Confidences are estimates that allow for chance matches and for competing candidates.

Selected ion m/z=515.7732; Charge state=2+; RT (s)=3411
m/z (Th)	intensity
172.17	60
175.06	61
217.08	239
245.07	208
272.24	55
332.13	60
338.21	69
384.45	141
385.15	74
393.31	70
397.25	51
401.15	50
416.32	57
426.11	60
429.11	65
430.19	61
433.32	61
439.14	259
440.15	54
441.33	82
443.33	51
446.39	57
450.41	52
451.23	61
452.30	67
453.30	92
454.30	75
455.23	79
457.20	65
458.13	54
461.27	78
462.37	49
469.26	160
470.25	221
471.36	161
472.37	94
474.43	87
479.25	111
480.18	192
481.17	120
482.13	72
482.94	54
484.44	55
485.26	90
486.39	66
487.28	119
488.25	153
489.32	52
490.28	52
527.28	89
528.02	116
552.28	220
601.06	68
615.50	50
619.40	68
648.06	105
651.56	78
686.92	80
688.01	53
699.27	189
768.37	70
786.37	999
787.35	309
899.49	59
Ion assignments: 175.06: y1, 338.21: y2, 439.14: y3, 552.28: y4, 699.27: y5, 786.37: y6, 899.49: y7, 245.07: b2, 332.13: b3, 479.25: b4, 768.37: y6-H2O, 441.33: y7-H2O(2+), 461.27: b4-H2O, 217.08: a2, 451.23: a4, 440.15: y3 13C, 787.35: y6 13C
Plausible peptides:
#1 MLSFLTYR | 99%
Modified residues: none
Formula: C48H75N11O12S
Theoretical neutral mass: 1029.5317 Da
Error: +0.1 ppm
Intensity explained: 44%
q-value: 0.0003
Protein: Plasma membrane ATPase (TCDM_05654, V5BDL7)
Taxon: Trypanosoma cruzi
Neutral mass: 1029.532 Da
Residues the ladder does not order: none

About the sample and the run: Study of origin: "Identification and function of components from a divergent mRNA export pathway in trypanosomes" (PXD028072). This one is from Trypanosoma cruzi Dm28c. Sample conditions: strain: Dm28c; treatment: pull-down bait TcSub2. Digestion was done with trypsin. The spectra were recorded on LTQ Orbitrap XL ETD. Fragment masses are of low resolution, good to about 0.5 m/z.